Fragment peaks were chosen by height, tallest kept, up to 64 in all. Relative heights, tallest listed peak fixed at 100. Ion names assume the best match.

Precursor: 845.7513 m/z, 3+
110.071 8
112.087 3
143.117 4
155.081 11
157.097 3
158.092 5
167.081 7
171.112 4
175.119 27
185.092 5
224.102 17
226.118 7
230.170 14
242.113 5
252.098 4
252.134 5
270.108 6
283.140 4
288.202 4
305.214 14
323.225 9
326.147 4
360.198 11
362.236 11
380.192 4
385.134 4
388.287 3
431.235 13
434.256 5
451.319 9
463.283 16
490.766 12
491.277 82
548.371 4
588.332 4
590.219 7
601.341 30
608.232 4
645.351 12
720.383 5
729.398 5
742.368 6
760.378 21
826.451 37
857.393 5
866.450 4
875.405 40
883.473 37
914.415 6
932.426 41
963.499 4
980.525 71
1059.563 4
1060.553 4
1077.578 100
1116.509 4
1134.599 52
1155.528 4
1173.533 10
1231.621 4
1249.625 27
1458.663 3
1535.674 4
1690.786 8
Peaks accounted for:
imm R-NH3: 112.087
internal GL-CO: 143.117
internal PG: 155.081
internal PS-CO: 157.097
y1-NH3: 158.092
internal PS-H2O: 167.081
internal GL: 171.112
y1: 175.119
internal PS: 185.092
internal GPS-H2O: 224.102
internal PQ: 226.118
internal GPS: 242.113
internal GPP: 252.134
internal PGD: 270.108
internal GPQ: 283.140
cleaved tag: 305.214
y3: 360.198
b1: 362.236
internal PGPQ: 380.192
internal PGDD: 385.134
y4: 431.235
a2: 463.283
y10^2: 490.766
b2: 491.277
b3: 588.332
y6: 601.341
b4: 645.351
y7: 729.398
b5-H2O: 742.368
b5: 760.378
y8: 826.451
b6-H2O: 857.393
y9-NH3: 866.450
b6: 875.405
y9: 883.473
b7-H2O: 914.415
b7: 932.426
y10-NH3: 963.499
y10: 980.525
y11-NH3: 1060.553
y11: 1077.578
b9: 1116.509
y12: 1134.599
b10-H2O: 1155.528
b10: 1173.533
y13-H2O: 1231.621
y13: 1249.625
b13: 1458.663
Peptide matches:
#1 (tmtpro)-GEPGDDGPSGLDGPPGPQGLAGQR (99%)
Mass error: -0.1 ppm | Cleavages seen: 20 of 23 | Neutral mass: 2534.232 Da | Stretches of unproven order: P8-S9, G19-L20, G22-Q23

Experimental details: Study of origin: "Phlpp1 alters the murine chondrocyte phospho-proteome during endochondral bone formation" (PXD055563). Organism of origin: Mus musculus. Sample details: material: chondrocytes; extract: total protein (unenriched); fraction: 09. Proteolytic enzyme: trypsin. Measurements were performed with Orbitrap Fusion Lumos as the instrument.